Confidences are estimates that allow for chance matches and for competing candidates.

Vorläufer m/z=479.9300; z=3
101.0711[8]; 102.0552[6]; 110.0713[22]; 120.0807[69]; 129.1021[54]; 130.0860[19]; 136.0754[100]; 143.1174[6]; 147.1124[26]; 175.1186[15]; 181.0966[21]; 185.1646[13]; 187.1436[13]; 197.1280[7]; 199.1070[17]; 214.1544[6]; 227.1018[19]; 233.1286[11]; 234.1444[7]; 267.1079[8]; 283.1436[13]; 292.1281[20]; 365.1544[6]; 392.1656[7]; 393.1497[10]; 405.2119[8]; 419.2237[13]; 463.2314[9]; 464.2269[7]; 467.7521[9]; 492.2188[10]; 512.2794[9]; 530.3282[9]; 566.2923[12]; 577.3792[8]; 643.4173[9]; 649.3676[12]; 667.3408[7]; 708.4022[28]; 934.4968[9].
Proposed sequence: YQLVPEPVHEVK
How sure: secure
Formula: C67H104N16O19
Precursor mass error: +1.3 ppm
Intensity explained: 51%
Cleavages seen: 7 of 11
Species: Drosophila melanogaster
Observed mass: 1436.768 Da
Residues the ladder does not order: Y1-Q2, P7-V8, H9-V11
Fragment ions:
immonium Y 136.0754
y1-18 129.1021
y6 708.4022
y1 147.1124
immonium H 110.0713
b2 292.1281
y1-17 130.0860
y7^2 419.2237
y8^2 467.7521
y8 934.4968
internal-EPVH 463.2314
y4 512.2794
b3 405.2119
immonium Q 101.0711
immonium E 102.0552

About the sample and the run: Origin (species): Drosophila melanogaster. The proteins were cleaved with trypsin. Data were collected with HCD fragmentation on Q Exactive.